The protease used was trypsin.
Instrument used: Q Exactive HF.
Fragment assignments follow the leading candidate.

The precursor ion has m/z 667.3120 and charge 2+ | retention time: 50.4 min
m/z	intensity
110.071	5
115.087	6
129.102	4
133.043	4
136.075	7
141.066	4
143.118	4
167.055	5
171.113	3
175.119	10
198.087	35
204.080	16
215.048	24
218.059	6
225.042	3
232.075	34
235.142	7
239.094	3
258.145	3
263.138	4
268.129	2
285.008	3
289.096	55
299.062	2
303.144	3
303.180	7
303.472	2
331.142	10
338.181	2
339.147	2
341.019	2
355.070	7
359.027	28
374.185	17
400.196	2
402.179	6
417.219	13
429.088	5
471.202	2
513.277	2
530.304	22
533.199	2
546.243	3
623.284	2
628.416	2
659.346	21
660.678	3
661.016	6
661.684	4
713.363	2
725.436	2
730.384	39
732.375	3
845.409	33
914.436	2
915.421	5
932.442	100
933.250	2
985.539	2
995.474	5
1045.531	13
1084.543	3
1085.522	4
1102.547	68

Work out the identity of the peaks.
imm C(cam) at 133.043, internal-GL-CO at 143.118, internal-GL at 171.113, y1+ at 175.119, a2+ at 204.080, internal-C(+57.02)G at 218.059, b2+ at 232.075, internal-GLS at 258.145, b3+ at 289.096, y2+ at 303.180, internal-C(+57.02)GL at 331.142, a4+ at 374.185, y3-NH3+ at 400.196, b4+ at 402.179, y3+ at 417.219, b5-H2O+ at 471.202, y4-NH3+ at 513.277, y4+ at 530.304, y11-NH3++ at 623.284, y5+ at 659.346, y6-NH3+ at 713.363, y6+ at 730.384, y7+ at 845.409, y8-H2O+ at 914.436, y8-NH3+ at 915.421, y8+ at 932.442, y9+ at 1045.531, y10-H2O+ at 1084.543, y10-NH3+ at 1085.522, y10+ at 1102.547

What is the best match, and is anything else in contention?
AC(+57.02)GLSDAELNQR
Conf.: firm, 99%

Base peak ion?
The m/z 932.442 peak is y8+, meaning the last 8 residues (SDAELNQR), charge 1+.